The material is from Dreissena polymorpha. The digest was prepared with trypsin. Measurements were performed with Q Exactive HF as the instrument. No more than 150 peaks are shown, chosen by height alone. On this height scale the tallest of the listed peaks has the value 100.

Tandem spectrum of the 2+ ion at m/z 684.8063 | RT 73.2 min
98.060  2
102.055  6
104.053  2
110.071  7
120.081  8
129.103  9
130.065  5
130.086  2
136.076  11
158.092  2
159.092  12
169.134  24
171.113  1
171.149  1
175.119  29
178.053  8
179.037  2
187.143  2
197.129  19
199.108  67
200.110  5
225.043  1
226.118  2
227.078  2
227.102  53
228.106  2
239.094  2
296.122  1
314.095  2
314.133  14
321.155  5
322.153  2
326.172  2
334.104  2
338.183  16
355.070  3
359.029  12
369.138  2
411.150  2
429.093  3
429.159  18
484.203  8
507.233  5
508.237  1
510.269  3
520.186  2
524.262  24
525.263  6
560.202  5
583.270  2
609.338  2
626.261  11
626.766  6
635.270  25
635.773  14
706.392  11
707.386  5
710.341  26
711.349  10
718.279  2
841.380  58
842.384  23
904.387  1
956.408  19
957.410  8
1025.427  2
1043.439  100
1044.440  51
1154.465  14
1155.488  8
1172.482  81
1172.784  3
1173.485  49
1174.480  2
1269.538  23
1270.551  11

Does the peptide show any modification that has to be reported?
None.

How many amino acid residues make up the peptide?
The peptide has 10 residues.

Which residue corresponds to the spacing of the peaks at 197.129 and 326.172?
They sit 129.043 apart, and that matches glutamate (E) (residue mass 129.043).

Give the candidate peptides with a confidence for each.
VPESDMWWYR
Certainty: high
Other possibilities: none found

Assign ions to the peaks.
175.119 y1 +R, 338.183 y2 +Y, 524.262 y3 +W, 710.341 y4 +W, 841.380 y5 +M, 956.408 y6 +D, 1043.439 y7 +S, 1172.482 y8 +E, 1269.538 y9 +P, 635.270 y9^2, 197.129 b2 +VP, 326.172 b3 +E, 158.092 y1-NH3, 321.155 y2-NH3, 507.233 y3-NH3, 1025.427 y7-H2O, 1154.465 y8-H2O, 626.261 y9-H2O^2, 169.134 a2, 199.108 PE-CO internal, 227.102 PE internal, 296.122 PES-H2O internal, 314.133 PES internal, 429.159 PESD internal, 520.186 SDMW internal, 560.202 PESDM internal, 102.055 imm(E), 104.053 imm(M), 136.076 imm(Y), 159.092 imm(W), 200.110 PE-CO internal isotope, 228.106 PE internal isotope, 508.237 y3-NH3 isotope, 525.263 y3 isotope, 626.766 y9-H2O^2 isotope, 635.773 y9^2 isotope, 711.349 y4 isotope, 842.384 y5 isotope, 957.410 y6 isotope, 1044.440 y7 isotope, 1173.485 y8 isotope, 1174.480 y8 2nd isotope, 1270.551 y9 isotope

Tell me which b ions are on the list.
b2 and b3.

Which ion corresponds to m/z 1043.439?
m/z 1043.439 is due to y7, that is, the last 7 residues (SDMWWYR), charge 1+.